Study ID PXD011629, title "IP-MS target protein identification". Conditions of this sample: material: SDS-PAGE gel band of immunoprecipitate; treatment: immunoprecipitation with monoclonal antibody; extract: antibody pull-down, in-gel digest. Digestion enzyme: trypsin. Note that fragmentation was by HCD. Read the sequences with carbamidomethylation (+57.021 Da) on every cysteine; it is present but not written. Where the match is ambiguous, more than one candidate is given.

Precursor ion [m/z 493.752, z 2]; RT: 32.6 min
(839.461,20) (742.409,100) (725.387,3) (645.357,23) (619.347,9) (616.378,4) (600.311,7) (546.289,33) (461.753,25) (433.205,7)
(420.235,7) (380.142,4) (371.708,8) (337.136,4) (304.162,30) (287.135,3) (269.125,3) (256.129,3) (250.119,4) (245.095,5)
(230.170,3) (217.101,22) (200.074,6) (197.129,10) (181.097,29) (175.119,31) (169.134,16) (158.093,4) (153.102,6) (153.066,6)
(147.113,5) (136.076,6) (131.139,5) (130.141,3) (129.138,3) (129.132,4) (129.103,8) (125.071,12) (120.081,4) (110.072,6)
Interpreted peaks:
y1 +R 175.119
y2 +E 304.162
y3 +E 433.205
y4 +L 546.289
y5 +V 645.357
y6 +P 742.409
y6 2+ 371.708
y7 +P 839.461
y7 2+ 420.235
b2 +M[+15.9949]P 245.095
y1-NH3 158.093
y2-NH3 287.135
y6-NH3 725.387
b2-CH4SO 181.097
b6-CH4SO 619.347
a2 217.101
p-CH4SO 2+ 461.753
int PV-CO 169.134
int PV 197.129
Best candidate: M[+15.9949]PPVLEER
Assignment confidence: high, 99%
Modifications: oxidation on M1
Elemental formula: C42H71N11O14S
Calculated monoisotopic mass: 985.4903 Da
Share of listed intensity explained: 78%
Species: Homo sapiens
Order not fixed by the main ion series: none